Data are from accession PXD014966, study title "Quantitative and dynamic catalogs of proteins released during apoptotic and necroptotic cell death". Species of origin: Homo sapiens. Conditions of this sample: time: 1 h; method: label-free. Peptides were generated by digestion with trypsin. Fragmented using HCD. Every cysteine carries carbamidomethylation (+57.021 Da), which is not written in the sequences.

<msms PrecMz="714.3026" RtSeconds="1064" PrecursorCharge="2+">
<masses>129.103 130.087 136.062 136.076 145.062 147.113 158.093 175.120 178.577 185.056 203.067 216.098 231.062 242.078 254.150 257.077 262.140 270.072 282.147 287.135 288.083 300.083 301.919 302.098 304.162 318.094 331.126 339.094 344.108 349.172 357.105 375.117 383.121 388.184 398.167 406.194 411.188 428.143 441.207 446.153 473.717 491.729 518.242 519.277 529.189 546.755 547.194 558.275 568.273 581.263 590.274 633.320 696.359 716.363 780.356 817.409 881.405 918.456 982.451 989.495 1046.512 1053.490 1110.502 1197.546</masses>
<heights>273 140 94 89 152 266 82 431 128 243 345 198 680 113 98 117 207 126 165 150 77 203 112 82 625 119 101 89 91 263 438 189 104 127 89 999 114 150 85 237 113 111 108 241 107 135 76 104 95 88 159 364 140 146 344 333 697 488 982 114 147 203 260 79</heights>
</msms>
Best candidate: DDSGATTM[Oxidation]NIGSDK
Assignment confidence: very strong, 99%
Other contenders: none in contention
Elemental formula: C54H90N16O27S
Calculated monoisotopic mass: 1426.5882 Da
Error: +1.7 ppm
Share of listed intensity explained: 73%
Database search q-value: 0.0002
From protein: Coiled-coil domain-containing protein 43 (CCDC43, Q96MW1)
Protein's organism: Homo sapiens
Neutral mass: 1426.591 Da
Order not fixed by the main ion series: none
Peak annotations: 129.10: y1-H2O+, 130.09: y1-NH3+, 145.06: internal-SG, 147.11: y1+, 203.07: a2+, 216.10: internal-SGA, 231.06: b2+, 262.14: y2+, 300.08: b3-H2O+, 318.09: b3+, 331.13: internal-DSGA, 349.17: y3+, 357.11: b4-H2O+, 375.12: b4+, 388.18: y4-H2O+, 406.19: y4+, 428.14: b5-H2O+, 441.21: y8++, 446.15: b5+, 491.73: y9++, 518.24: y10-H2O++, 519.28: y5+, 529.19: b6-H2O+, 546.76: y11-H2O++, 547.19: b6+, 590.27: y12-H2O++, 633.32: y6+, 716.36: y7-CH4SO+, 780.36: y7+, 817.41: y8-CH4SO+, 881.41: y8+, 918.46: y9-CH4SO+, 982.45: y9+, 989.50: y10-CH4SO+, 1046.51: y11-CH4SO+, 1053.49: y10+, 1110.50: y11+, 1197.55: y12+